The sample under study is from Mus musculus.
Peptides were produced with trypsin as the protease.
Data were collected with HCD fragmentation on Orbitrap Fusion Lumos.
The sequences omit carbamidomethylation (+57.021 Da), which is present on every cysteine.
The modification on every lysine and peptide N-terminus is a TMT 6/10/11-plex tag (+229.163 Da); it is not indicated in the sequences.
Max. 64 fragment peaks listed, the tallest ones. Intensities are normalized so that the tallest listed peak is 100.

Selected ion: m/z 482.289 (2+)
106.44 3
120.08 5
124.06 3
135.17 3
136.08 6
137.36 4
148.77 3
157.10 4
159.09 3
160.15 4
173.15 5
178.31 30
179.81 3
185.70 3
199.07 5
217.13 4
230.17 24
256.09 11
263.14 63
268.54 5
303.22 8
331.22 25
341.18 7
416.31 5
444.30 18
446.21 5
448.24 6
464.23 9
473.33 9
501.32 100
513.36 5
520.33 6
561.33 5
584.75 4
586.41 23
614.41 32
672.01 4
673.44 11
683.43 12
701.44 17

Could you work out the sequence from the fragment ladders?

Precursor record: m/z 482.289 | charge 2+ | neutral mass 962.563 Da.

b series, reading in from the N-terminus, initial value a proton (1.007):
b1 331.22: +330.21 = T with the terminal +229.16
b2 444.30: +113.08 = L/I
b3 501.32: +57.02 = G
b4 614.41: +113.09 = L/I
b5 701.44: +87.03 = S
From the last b ion to the whole peptide (MH+ - H2O): 244.12 = a gap consistent with F + P, or L/I + M

These singly charged ions give only part of the sequence: TLGLS(244.12 Da). Any L could be I.

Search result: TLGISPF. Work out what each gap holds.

Gap 244.12 -> PF (244.121)
Total: 962.564 Da calculated, 962.563 Da from the precursor.

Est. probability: 95%
Annotation: 120.08 is imm(F) | 230.17 is whole tag | 263.14 is y2 | 303.22 is a1 | 331.22 is b1 | 416.31 is a2 | 444.30 is b2 | 473.33 is a3 | 501.32 is b3 | 586.41 is a4 | 614.41 is b4 | 673.44 is a5 | 683.43 is b5-H2O | 701.44 is b5